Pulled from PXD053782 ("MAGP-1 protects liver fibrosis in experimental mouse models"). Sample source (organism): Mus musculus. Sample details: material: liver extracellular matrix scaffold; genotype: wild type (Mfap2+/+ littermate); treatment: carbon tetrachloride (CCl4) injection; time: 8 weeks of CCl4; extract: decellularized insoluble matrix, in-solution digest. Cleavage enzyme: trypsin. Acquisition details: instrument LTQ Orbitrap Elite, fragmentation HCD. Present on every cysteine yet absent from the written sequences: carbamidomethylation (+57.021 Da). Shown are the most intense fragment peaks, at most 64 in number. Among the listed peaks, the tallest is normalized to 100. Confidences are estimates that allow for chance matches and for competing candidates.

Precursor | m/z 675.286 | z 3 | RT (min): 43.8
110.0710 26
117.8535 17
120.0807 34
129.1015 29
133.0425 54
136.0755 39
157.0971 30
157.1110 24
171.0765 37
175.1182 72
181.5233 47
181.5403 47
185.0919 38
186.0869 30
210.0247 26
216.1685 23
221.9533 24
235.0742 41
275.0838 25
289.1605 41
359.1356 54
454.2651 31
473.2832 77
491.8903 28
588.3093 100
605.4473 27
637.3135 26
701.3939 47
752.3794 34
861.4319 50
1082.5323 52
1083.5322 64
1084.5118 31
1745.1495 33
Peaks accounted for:
175.1182: y1 +R
289.1605: y2 +N
473.2832: y4 +LA
588.3093: y5 +D
701.3939: y6 +L
861.4319: y7 +C
185.0919: b2 +SP
454.2651: b5 +VGL
157.0971: a2
133.0425: imm C(cam)
Proposed sequence: SPVGLDCCNCCLDLANR (confident, 99%)
Mods: only the fixed ones
Formula: C78H130N26O29S4
Calculated monoisotopic mass: 2022.8380 Da
Matched intensity: 40%
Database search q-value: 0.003
Neutral mass: 2022.836 Da